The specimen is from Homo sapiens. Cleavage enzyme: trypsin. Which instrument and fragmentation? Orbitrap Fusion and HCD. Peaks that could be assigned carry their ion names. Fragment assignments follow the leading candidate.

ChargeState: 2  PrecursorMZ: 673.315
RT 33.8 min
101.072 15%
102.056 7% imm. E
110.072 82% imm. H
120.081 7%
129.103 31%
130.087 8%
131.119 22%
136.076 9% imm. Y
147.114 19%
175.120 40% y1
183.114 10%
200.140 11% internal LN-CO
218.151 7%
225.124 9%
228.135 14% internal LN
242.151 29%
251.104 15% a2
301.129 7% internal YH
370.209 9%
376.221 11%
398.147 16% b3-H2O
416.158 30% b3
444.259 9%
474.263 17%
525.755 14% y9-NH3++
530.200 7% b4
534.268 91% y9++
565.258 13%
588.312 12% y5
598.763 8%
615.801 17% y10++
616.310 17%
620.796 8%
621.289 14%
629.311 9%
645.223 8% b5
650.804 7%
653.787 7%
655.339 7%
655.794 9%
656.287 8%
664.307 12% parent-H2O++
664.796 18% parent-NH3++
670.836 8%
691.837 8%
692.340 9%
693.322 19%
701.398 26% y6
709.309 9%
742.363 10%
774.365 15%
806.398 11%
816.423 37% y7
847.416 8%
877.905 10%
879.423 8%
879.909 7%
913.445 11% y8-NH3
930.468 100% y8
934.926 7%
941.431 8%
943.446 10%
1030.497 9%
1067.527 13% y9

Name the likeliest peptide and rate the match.
DYHNDLNAVER
Reliability: 99%
Probably co-isolated: LQQVLQM[Oxidation]ESHIQSTSDR, charge 3, m/z 672.67; its peaks: 242.151 = b2 | 370.209 = b3 | 565.258 = y5 | 693.322 = y6 | 806.398 = y7 | 1030.497 = y9